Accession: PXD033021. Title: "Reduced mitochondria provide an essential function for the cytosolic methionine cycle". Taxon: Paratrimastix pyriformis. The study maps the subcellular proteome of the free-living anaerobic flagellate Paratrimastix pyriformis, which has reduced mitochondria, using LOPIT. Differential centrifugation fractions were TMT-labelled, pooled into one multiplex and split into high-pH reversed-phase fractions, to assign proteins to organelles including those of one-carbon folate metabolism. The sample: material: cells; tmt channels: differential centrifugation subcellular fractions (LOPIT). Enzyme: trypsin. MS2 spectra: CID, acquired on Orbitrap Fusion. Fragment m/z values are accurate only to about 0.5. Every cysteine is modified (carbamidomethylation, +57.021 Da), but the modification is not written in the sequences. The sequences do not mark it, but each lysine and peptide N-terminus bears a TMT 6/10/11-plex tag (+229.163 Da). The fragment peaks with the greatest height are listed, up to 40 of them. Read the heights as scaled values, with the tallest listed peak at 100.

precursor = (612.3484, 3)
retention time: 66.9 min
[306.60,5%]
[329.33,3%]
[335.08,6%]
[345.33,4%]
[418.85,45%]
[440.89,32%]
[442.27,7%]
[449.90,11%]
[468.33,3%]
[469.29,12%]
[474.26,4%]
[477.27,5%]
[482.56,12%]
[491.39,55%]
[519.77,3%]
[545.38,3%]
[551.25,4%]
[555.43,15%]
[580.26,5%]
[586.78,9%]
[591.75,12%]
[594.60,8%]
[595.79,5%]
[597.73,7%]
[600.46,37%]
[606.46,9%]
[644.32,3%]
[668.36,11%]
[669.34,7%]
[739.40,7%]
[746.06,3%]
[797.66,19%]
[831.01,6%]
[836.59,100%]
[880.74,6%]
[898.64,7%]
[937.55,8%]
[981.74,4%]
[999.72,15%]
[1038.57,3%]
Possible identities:
* VLIGGQTTPAGHEAVR | very high, 99%
Chemical formula: C77[13C]4H136N23[15N]O24
Explained intensity: 68%
Bonds covered: 11 of 15
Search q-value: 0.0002
Stretches of unproven order: G4-Q6, G11-H12, A14-V15
Marked peaks: 329.33 [b1] | 345.33 [y3] | 418.85 [y8^2+] | 442.27 [b2] | 449.90 [b7^2+] | 469.29 [y9^2+] | 474.26 [y4] | 491.39 [b8-H2O^2+] | 519.77 [y10^2+] | 555.43 [b3] | 594.60 [b4-H2O] | 606.46 [precursor-H2O^3+] | 668.36 [y6] | 739.40 [y7] | 746.06 [b13^2+] | 797.66 [b6] | 831.01 [b15^2+] | 836.59 [y8] | 898.64 [b7] | 937.55 [y9] | 999.72 [b8] | 1038.57 [y10]